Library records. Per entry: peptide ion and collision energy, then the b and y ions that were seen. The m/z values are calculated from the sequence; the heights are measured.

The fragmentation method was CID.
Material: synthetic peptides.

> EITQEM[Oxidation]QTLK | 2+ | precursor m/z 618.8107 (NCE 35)
[243.134, 4] (b2)
[260.197, 5] (y2)
[318.673, 1] (y5++)
[344.182, 2] (b3)
[361.245, 9] (y3)
[383.194, 1] (y6++)
[447.223, 16] (y7++)
[472.240, 4] (b4)
[489.303, 24] (y4)
[497.747, 100] (y8++)
[554.289, 2] (y9++)
[601.283, 40] (b5)
[636.339, 24] (y5)
[748.318, 4] (b6)
[765.381, 35] (y6)
[876.377, 5] (b7)
[893.440, 12] (y7)
[977.424, 3] (b8)
[994.487, 20] (y8)
[1090.509, 5] (b9)
[1107.571, 1] (y9)

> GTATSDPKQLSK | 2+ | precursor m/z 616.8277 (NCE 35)
[230.114, 2] (b3)
[234.145, 3] (y2)
[331.161, 3] (b4)
[347.229, 4] (y3)
[350.721, 3] (y6++)
[408.235, 1] (y7++)
[418.193, 2] (b5)
[451.751, 3] (y8++)
[475.287, 6] (y4)
[502.275, 17] (y9++)
[533.220, 21] (b6)
[537.793, 22] (y10++)
[543.775, 9] (b11++)
[588.317, 5] (y11++)
[603.382, 2] (y5)
[630.273, 1] (b7)
[700.435, 100] (y6)
[758.368, 2] (b8)
[815.462, 19] (y7)
[886.427, 3] (b9)
[902.494, 15] (y8)
[999.511, 7] (b10)
[1003.542, 10] (y9)
[1074.579, 1] (y10)
[1086.543, 10] (b11)

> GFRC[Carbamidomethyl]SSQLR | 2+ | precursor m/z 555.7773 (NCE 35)
[175.119, 31] (y1)
[205.097, 6] (b2)
[252.150, 1] (y4++)
[288.203, 15] (y2)
[361.198, 31] (b3)
[412.179, 5] (b7++)
[416.262, 8] (y3)
[453.732, 21] (y7++)
[468.721, 9] (b8++)
[503.294, 28] (y4)
[521.229, 20] (b4)
[527.267, 23] (y8++)
[590.326, 50] (y5)
[608.261, 9] (b5)
[695.293, 14] (b6)
[750.356, 100] (y6)
[823.352, 41] (b7)
[906.457, 1] (y7)
[936.436, 52] (b8)

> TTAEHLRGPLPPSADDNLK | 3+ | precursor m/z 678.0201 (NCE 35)
[203.103, 1] (b2)
[245.137, 2] (y4++)
[260.197, 1] (y2)
[274.140, 2] (b3)
[327.166, 2] (b6++)
[338.169, 1] (y6++)
[374.240, 10] (y3)
[403.182, 5] (b4)
[405.217, 4] (b7++)
[430.211, 11] (y8++)
[433.728, 10] (b8++)
[478.738, 100] (y9++)
[482.254, 18] (b9++)
[489.267, 14] (y4)
[535.280, 5] (y10++)
[538.796, 64] (b10++)
[540.241, 12] (b5)
[587.322, 41] (b11++)
[604.294, 11] (y5)
[612.317, 29] (y12++)
[635.849, 14] (b12++)
[653.325, 34] (b6)
[690.367, 19] (y13++)
[746.910, 36] (y14++)
[762.363, 12] (y7)
[772.397, 21] (b15++)
[809.426, 11] (b7)
[815.439, 37] (y15++)
[829.910, 29] (b16++)
[859.416, 48] (y8)
[866.448, 10] (b8)
[879.960, 13] (y16++)
[886.932, 15] (b17++)
[915.479, 62] (y17++)
[943.474, 23] (b18++)
[956.468, 36] (y9)
[963.501, 2] (b9)
[1069.552, 2] (y10)
[1076.585, 51] (b10)
[1166.605, 1] (y11)
[1173.637, 3] (b11)
[1223.627, 4] (y12)
[1270.690, 1] (b12)
[1492.812, 1] (y14)

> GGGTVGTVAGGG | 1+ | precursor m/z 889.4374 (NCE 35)
[261.119, 3] (y4)
[273.119, 1] (b4)
[360.188, 7] (y5)
[372.188, 6] (b5)
[429.209, 3] (b6)
[461.235, 14] (y6)
[518.257, 82] (y7)
[530.257, 10] (b7)
[617.325, 43] (y8)
[629.325, 95] (b8)
[700.362, 80] (b9)
[718.373, 9] (y9)
[757.384, 52] (b10)
[775.394, 18] (y10)
[814.405, 100] (b11)
[832.416, 1] (y11)

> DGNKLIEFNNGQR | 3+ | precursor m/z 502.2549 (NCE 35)
[173.056, 4] (b2)
[175.119, 18] (y1)
[208.100, 1] (b4++)
[237.625, 8] (y4++)
[287.099, 6] (b3)
[294.646, 24] (y5++)
[303.178, 23] (y2)
[321.184, 25] (b6++)
[360.199, 83] (y3)
[368.180, 81] (y6++)
[385.706, 69] (b7++)
[415.194, 26] (b4)
[432.702, 60] (y7++)
[459.240, 91] (b8++)
[474.242, 85] (y4)
[489.244, 100] (y8++)
[516.261, 38] (b9++)
[528.278, 28] (b5)
[545.786, 23] (y9++)
[573.283, 59] (b10++)
[588.285, 69] (y5)
[641.362, 71] (b6)
[665.823, 41] (b12++)
[666.855, 21] (y11++)
[735.353, 34] (y6)
[770.404, 68] (b7)
[864.396, 11] (y7)
[917.473, 9] (b8)
[977.480, 5] (y8)
[1031.516, 5] (b9)

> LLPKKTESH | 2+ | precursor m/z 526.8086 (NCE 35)
[156.077, 66] (y1)
[227.175, 44] (b2)
[237.103, 5] (y4++)
[243.109, 14] (y2)
[301.151, 3] (y5++)
[324.228, 4] (b3)
[341.237, 10] (b6++)
[365.198, 2] (y6++)
[372.151, 11] (y3)
[449.274, 7] (b8++)
[452.323, 11] (b4)
[470.267, 28] (y8++)
[473.199, 10] (y4)
[580.418, 6] (b5)
[601.294, 7] (y5)
[681.466, 7] (b6)
[810.508, 36] (b7)
[826.442, 28] (y7)
[897.540, 100] (b8)
[939.526, 3] (y8)

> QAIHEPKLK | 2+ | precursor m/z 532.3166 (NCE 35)
[200.103, 10] (b2)
[225.627, 2] (b4++)
[243.176, 6] (y4++)
[260.197, 22] (y2)
[290.148, 6] (b5++)
[313.187, 17] (b3)
[338.674, 8] (b6++)
[376.227, 19] (y6++)
[388.292, 14] (y3)
[432.769, 100] (y7++)
[450.246, 49] (b4)
[459.264, 77] (b8++)
[468.287, 60] (y8++)
[485.345, 98] (y4)
[579.289, 38] (b5)
[614.387, 32] (y5)
[751.446, 63] (y6)
[804.436, 28] (b7)
[864.530, 34] (y7)
[917.520, 59] (b8)
[935.567, 38] (y8)

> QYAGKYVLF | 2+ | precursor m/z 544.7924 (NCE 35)
[166.086, 81] (y1)
[279.170, 88] (y2)
[292.129, 20] (b2)
[335.202, 1] (y5++)
[356.177, 1] (b6++)
[363.166, 11] (b3)
[378.239, 9] (y3)
[399.231, 24] (y7++)
[405.711, 5] (b7++)
[420.188, 7] (b4)
[462.253, 100] (b8++)
[480.763, 3] (y8++)
[669.397, 11] (y5)
[711.346, 5] (b6)
[726.419, 49] (y6)
[797.456, 63] (y7)
[810.414, 22] (b7)
[923.499, 41] (b8)
[960.519, 4] (y8)